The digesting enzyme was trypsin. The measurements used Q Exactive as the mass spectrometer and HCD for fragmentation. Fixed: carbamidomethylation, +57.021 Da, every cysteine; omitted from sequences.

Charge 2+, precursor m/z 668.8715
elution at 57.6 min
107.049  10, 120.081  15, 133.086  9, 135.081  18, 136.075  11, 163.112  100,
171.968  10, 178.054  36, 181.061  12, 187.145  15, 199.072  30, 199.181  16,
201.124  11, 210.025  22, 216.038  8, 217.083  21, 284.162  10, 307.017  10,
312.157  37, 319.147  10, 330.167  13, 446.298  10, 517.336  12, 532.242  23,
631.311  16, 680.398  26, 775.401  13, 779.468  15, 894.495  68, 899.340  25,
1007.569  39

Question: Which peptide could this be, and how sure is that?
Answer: ESIIDVYATVVK
Certainty: confident

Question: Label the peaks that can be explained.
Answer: 136.08: imm Y; 199.07: b2-H2O; 201.12: int(SI); 217.08: b2; 312.16: b3-H2O; 330.17: b3; 446.30: y4; 517.34: y5; 680.40: y6; 779.47: y7; 894.50: y8; 1007.57: y9

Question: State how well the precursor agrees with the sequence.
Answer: Theoretical m/z = 668.8716, thus error = -0.1 ppm.

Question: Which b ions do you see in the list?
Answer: b2 and b3.

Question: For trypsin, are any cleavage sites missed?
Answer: Missed sites: 0.